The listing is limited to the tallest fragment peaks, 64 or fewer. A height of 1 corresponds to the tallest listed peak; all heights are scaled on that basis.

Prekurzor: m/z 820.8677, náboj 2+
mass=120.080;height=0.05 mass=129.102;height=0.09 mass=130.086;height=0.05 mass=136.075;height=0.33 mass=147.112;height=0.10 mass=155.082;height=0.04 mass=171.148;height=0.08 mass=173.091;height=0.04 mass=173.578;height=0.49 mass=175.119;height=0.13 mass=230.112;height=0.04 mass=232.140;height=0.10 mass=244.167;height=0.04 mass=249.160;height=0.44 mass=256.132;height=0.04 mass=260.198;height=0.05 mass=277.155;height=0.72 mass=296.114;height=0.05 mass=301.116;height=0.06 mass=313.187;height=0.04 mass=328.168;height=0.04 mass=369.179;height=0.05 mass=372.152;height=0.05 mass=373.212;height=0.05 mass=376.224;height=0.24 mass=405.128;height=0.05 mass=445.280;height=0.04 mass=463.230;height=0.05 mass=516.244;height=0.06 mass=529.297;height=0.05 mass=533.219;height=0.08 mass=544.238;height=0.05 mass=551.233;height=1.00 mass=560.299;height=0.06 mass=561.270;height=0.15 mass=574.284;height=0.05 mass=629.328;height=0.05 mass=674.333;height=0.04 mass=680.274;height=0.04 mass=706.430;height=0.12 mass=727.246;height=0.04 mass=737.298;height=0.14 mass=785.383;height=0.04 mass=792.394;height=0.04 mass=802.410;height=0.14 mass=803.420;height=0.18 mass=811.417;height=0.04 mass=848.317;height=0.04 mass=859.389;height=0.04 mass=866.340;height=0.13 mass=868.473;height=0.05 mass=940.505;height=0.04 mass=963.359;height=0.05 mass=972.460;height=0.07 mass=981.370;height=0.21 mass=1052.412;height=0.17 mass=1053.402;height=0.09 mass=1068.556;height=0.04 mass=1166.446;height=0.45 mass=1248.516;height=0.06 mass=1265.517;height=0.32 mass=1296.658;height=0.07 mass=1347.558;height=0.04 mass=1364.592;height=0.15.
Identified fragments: 147.112 -> y1, 296.114 -> y2, 551.233 -> y5, 680.274 -> y6, 737.298 -> y7, 866.340 -> y8, 981.370 -> y9, 1052.412 -> y10, 1166.446 -> y11, 1265.517 -> y12, 1364.592 -> y13, 277.155 -> b2, 376.224 -> b3, 129.102 -> y1-H2O, 130.086 -> y1-NH3, 533.219 -> y5-H2O, 963.359 -> y9-H2O, 1347.558 -> y13-NH3, 249.160 -> a2, 155.082 -> internal-PG, 256.132 -> internal-PGT, 301.116 -> internal-NAD, 313.187 -> internal-VVN, 405.128 -> internal-PGTC[Methylthio], 136.075 -> immonium Y
Best match: YLVVNADEGEPGTC[Methylthio]K
ID confidence: 0.99
Could also be: none found
PTMs: methylthio (MMTS) blocking on C14
Molecular formula: C69H109N17O25S2
Theoretical neutral mass: 1639.7222 Da
Matched intensity: 63%
Backbone bonds with an ion: 11 of 14
Organism: Mus musculus
Neutral mass: 1639.721 Da
Order taken from the database: Y1-L2, P11-T13

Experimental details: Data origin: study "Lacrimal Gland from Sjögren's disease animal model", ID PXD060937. organism=Mus musculus. The sample: material: lacrimal gland; strain: NOR/LtJ (NOD-derived); health: Sjögren's disease model (dry eye); time: 38 weeks of age; extract: urea lysate, S-Trap tryptic digest. Enzymatic digestion was performed using trypsin. Mass spectrometer: Orbitrap Fusion ETD. Fragmentation method: HCD.